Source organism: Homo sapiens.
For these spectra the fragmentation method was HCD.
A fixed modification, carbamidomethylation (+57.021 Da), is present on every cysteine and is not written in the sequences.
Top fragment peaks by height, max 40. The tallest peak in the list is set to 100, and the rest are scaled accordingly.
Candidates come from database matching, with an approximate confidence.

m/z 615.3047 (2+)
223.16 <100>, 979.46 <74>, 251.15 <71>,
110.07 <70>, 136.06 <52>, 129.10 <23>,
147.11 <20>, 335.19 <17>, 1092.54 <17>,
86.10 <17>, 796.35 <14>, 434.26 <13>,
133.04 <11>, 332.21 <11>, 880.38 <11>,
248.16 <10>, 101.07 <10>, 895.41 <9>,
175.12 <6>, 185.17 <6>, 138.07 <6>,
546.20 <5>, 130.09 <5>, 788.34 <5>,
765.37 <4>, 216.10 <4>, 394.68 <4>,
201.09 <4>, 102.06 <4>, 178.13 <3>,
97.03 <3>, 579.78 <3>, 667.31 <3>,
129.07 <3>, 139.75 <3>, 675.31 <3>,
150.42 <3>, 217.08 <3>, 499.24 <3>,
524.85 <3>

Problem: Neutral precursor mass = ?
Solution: In daltons, 1228.595, from (m/z − 1.00728) × 2.

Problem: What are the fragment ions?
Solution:
147.11 y1 +K
248.16 y2 +T
335.19 y3 +S
434.26 y4 +V
765.37 y7 +SDE
880.38 y8 +D
979.46 y9 +V
1092.54 y10 +I
251.15 b2 +HI
667.31 b6
796.35 b7 +E
895.41 b8 +V
129.10 y1-H2O
130.09 y1-NH3
332.21 b3-H2O
223.16 a2
86.10 imm(L/I)
102.06 imm(E)
110.07 imm(H)

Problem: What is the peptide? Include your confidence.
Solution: HIVDSDEVSTK (very strong)

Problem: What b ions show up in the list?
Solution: b2, b6, b7 and b8.